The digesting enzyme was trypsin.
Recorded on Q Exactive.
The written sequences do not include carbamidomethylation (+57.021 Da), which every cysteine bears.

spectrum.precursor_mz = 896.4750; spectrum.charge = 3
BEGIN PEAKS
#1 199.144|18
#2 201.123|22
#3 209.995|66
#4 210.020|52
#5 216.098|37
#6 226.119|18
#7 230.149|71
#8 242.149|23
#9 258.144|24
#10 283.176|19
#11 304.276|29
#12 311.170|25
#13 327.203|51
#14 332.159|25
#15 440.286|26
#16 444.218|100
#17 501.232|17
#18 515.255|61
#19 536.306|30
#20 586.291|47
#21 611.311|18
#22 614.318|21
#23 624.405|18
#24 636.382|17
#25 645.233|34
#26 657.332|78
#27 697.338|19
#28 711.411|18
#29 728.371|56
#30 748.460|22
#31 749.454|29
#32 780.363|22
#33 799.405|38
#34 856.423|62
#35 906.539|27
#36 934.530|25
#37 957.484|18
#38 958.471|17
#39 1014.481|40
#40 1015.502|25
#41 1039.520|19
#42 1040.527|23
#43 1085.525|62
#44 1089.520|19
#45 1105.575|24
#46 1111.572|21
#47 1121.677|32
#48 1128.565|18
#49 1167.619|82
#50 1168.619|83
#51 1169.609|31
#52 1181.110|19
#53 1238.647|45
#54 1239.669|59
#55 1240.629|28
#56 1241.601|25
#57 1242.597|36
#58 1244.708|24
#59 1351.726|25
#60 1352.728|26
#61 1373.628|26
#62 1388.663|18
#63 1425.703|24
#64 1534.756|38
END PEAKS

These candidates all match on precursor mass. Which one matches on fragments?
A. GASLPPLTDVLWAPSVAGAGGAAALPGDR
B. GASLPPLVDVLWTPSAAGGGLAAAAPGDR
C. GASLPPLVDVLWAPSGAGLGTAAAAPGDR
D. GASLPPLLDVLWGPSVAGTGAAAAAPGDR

D.

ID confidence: near certain, 99%
Peak labels: 444.218 [y4]; 515.255 [y5]; 586.291 [y6]; 657.332 [y7]; 728.371 [y8]; 799.405 [y9]; 856.423 [y10]; 957.484 [y11]; 1014.481 [y12]; 1085.525 [y13]; 1425.703 [y17]; 216.098 [b3]; 636.382 [b7]; 749.454 [b8]; 311.170 [b4-H2O]; 1244.708 [b12-H2O]; 226.119 [internal APG]; 258.144 [internal SVA]; 536.306 [internal PPLLD]